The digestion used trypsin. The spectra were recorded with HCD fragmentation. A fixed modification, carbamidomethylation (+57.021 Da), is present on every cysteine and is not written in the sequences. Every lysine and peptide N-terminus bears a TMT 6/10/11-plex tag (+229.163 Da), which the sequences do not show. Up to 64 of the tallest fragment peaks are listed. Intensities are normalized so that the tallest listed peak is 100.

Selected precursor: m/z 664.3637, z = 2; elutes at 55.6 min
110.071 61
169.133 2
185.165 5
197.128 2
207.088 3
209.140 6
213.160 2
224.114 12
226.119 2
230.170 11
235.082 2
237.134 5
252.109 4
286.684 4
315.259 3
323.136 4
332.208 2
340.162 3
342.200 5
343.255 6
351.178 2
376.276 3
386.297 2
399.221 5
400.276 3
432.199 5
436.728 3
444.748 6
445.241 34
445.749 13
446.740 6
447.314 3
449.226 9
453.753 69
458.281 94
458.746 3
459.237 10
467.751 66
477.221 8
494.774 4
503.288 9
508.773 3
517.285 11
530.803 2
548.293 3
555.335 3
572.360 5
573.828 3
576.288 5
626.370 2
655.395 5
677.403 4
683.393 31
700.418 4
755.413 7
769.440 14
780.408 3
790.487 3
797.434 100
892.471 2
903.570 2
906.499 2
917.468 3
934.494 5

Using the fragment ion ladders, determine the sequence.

The neutral mass calculated from the precursor m/z 664.3637 and charge 2+ is 1326.713 Da.

b series, read from the N-terminus, beginning at a proton (1.007):
b1 343.255: +342.248 = L/I with the terminal +229.16
b2 458.281: +115.026 = D
b3 555.335: +97.054 = P
b4 683.393: +128.058 = Q
b5 797.434: +114.041 = N
b6 934.494: +137.060 = H
From the last b ion up to MH+ less water: 375.22 = a gap (residues unknown)

These singly charged ions give only part of the sequence: LDPQNH<375.22>. Read L as L or I.

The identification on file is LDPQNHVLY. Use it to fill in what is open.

VLY accounts for the 375.22 gap (calc. 375.216).
Peptide mass: 1326.713 Da (calculated).

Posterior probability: 0.99
Fragment assignments: 343.255 [b_1], 458.281 [b_2], 555.335 [b_3], 683.393 [b_4], 797.434 [b_5], 934.494 [b_6], 467.751 [b_6++], 517.285 [b_7++], 573.828 [b_8++], 780.408 [b_5-NH3], 917.468 [b_6-NH3], 458.746 [b_6-H2O++], 459.237 [b_6-NH3++], 508.773 [b_7-NH3++], 315.259 [a_1], 655.395 [a_4], 769.440 [a_5], 906.499 [a_6], 185.165 [VL-CO internal], 209.140 [HV-CO internal], 213.160 [VL internal], 224.114 [NH-CO internal], 226.119 [PQ internal], 237.134 [HV internal], 252.109 [NH internal], 340.162 [PQN internal], 351.178 [NHV internal], 477.221 [PQNH internal], 576.288 [PQNHV internal], 110.071 [immonium H], 230.170 [tag ion]